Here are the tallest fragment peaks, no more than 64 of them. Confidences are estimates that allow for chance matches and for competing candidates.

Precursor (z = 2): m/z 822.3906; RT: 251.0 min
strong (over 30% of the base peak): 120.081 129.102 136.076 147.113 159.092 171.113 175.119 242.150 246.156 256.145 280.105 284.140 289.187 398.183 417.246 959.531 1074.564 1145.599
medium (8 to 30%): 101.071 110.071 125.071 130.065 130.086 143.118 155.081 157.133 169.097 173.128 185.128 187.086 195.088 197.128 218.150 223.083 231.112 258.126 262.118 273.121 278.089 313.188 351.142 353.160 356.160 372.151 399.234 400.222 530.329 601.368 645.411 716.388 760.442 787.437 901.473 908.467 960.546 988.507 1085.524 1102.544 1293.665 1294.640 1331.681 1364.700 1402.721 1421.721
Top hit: [Gln->pyro-Glu]-QFPWNSNADAIQAAK, 0.99
PTMs: cyclisation to pyroglutamate on the N-terminus | Elemental formula: C74H106N20O23 | Matched intensity: 38% | Bonds covered: 12 of 14
Labelled peaks: [(101.07, "Q immonium"), (120.08, "F immonium"), (129.10, "y1-H2O"), (130.09, "y1-NH3"), (147.11, "y1"), (159.09, "W immonium"), (218.15, "y2"), (231.11, "a2"), (273.12, "internal SNA"), (289.19, "y3"), (313.19, "internal AIQ"), (356.16, "b3"), (372.15, "internal NADA"), (398.18, "internal PWN"), (399.23, "y4-H2O"), (400.22, "y4-NH3"), (417.25, "y4"), (530.33, "y5"), (601.37, "y6"), (716.39, "y7"), (787.44, "y8"), (901.47, "y9"), (988.51, "y10"), (1085.52, "y11-NH3"), (1102.54, "y11")]

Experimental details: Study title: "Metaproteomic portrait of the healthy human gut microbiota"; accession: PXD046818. Conditions of this sample: organism: human gut metagenome; material: feces; clinical group: healthy. The digest was prepared with trypsin. For these measurements the instrument was orbitrap and fragmentation was done by HCD.